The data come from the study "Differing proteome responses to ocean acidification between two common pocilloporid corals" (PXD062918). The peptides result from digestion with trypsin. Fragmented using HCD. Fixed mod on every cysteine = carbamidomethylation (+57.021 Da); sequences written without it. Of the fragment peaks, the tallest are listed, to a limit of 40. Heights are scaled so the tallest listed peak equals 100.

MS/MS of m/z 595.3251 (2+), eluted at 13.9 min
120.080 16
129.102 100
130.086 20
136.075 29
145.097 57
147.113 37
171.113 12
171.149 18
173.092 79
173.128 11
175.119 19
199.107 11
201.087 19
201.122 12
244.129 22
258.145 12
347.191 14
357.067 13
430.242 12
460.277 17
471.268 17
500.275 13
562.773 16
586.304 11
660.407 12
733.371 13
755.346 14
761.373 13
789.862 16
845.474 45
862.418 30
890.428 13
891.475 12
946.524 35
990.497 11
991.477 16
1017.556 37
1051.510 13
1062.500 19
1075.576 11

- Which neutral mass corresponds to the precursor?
  It is 1188.636 Da, since (m/z − 1.00728) × 2 gives that value.

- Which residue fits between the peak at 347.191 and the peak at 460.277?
  The gap equals 113.086 and corresponds to leucine or isoleucine (L/I), which has a residue mass of 113.084.

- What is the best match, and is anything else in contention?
  TAATGQTVLAEK (almost certain)

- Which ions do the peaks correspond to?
  129.102	y(1)-H2O
173.092	b(2)
145.097	a(2)
845.474	y(8)
147.113	y(1)
1017.556	y(10)
946.524	y(9)
244.129	b(3)
130.086	y(1)-NH3
201.087	AE internal
460.277	y(4)
347.191	y(3)
500.275	y(10)-H2O++
201.122	TV internal
258.145	y(2)-H2O
173.128	TV-CO internal

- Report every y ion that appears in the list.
  y1, y3, y4, y8, y9 and y10.